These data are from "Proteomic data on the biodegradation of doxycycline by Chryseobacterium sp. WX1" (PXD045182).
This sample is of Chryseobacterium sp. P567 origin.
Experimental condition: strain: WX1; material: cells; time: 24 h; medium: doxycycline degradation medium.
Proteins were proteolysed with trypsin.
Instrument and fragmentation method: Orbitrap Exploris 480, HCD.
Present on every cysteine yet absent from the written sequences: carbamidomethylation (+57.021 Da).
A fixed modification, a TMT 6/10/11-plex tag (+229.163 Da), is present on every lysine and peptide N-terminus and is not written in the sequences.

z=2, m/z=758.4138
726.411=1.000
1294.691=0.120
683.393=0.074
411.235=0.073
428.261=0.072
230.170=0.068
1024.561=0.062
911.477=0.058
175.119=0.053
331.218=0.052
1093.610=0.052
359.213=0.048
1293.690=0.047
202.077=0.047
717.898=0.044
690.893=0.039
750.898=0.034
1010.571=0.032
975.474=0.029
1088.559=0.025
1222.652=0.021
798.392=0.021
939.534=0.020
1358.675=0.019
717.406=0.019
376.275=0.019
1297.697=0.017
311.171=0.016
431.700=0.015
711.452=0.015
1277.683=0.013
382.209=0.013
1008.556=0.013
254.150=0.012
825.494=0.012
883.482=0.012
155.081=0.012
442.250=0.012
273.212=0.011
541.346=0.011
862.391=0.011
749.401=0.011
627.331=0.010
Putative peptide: EM(+15.99)ANNGLIPGVR, probability 0.99
Calculated mass: 1514.8078 Da
Explained intensity: 74%
Protein match: Small ribosomal subunit protein uS14 (rpsN, A0A0N0IVA5)
Observed mass: 1514.813 Da
Ion assignments: y1 = 175.119 | tag ion = 230.170 | a1 = 331.218 | b1 = 359.213 | y4-NH3 = 411.235 | y4 = 428.261 | b2-CH4SO = 442.250 | y5 = 541.346 | b4-CH4SO = 627.331 | y7 = 711.452 | precursor-CH4SO++ = 726.411 | precursor-H2O++ = 749.401 | b6-CH4SO = 798.392 | y8 = 825.494 | b6 = 862.391 | b7-CH4SO = 911.477 | y9 = 939.534 | b7 = 975.474 | y10 = 1010.571 | b8-CH4SO = 1024.561 | b8 = 1088.559 | y11-CH4SO = 1093.610